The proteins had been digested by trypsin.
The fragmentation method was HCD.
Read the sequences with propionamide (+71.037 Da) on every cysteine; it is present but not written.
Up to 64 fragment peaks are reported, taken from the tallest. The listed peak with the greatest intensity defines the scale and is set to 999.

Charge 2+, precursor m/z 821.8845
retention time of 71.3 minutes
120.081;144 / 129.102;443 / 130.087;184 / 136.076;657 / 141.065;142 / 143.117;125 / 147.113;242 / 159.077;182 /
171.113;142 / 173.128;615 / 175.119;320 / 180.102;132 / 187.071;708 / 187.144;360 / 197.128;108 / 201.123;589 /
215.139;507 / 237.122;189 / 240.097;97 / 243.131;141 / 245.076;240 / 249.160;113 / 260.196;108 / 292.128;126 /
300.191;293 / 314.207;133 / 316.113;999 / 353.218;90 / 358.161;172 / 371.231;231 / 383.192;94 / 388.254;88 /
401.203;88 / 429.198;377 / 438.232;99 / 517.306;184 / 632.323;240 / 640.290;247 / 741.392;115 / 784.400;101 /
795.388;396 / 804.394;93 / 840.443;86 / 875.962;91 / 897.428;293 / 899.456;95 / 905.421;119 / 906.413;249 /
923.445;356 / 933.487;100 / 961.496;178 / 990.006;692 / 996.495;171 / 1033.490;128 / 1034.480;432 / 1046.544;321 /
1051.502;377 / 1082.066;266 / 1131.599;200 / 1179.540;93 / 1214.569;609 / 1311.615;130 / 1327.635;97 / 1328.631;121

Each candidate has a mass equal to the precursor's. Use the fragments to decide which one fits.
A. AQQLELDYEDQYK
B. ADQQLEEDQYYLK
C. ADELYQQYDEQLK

Pick C, ADELYQQYDEQLK.

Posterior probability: 99%
Fragment matches:
147.113: y1
260.196: y2
388.254: y3
632.323: y5
795.388: y6
923.445: y7
1051.502: y8
1214.569: y9
187.071: b2
316.113: b3
429.198: b4
129.102: y1-H2O
130.087: y1-NH3
371.231: y3-NH3
906.413: y7-NH3
1033.490: y8-H2O
1034.480: y8-NH3
159.077: a2
401.203: a4
243.131: EL internal
245.076: DE internal
292.128: YQ internal
358.161: DEL internal
136.076: immonium Y
Likely co-fragmented peptide: TLVANM(+15.99)VTGVSDGFSK (2+), giving b2 215.139, b3 314.207, y4 438.232, y6 640.290, y9 897.428, y10 996.495